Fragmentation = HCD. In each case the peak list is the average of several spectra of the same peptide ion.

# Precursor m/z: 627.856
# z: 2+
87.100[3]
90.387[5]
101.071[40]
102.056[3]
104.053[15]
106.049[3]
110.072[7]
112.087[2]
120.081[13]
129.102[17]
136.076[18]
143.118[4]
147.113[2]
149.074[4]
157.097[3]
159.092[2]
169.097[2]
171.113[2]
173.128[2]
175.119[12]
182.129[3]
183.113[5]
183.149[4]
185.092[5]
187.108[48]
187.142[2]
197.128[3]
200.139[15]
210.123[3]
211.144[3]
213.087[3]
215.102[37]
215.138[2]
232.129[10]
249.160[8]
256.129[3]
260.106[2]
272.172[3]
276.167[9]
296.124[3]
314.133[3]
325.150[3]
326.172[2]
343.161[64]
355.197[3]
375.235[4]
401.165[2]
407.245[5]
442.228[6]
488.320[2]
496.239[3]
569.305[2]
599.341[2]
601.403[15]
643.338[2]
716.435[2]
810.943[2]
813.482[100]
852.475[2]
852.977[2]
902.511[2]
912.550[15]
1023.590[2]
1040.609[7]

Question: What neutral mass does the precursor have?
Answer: 1253.697 Da, obtained as 2 × (m/z − 1.00728).

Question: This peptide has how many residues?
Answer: 11 residues.

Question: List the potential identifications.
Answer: DVQVPDLLSLR
Confidence in the match: very high
Could also be: -

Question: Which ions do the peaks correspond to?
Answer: immonium Q = 101.07; immonium R-NH3 = 112.09; y1 = 175.12; internal-PD-CO = 185.09; a2 = 187.11; internal-VP = 197.13; internal-PD = 213.09; b2 = 215.10; b3-H2O = 325.15; internal-PDL = 326.17; b3 = 343.16; y3 = 375.24; y7^2+ = 407.25; b4 = 442.23; y4 = 488.32; y5 = 601.40; y6 = 716.44; y7 = 813.48; y8 = 912.55; y9-NH3 = 1023.59; y9 = 1040.61

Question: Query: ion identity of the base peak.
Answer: You are looking at y7 at m/z 813.482, which corresponds to the last 7 residues (PDLLSLR), charge 1+.

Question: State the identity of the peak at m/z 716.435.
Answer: The ion at m/z 716.435 is y6, corresponding to the last 6 residues (DLLSLR), charge 1+.

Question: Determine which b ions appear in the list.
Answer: b2, b3 and b4.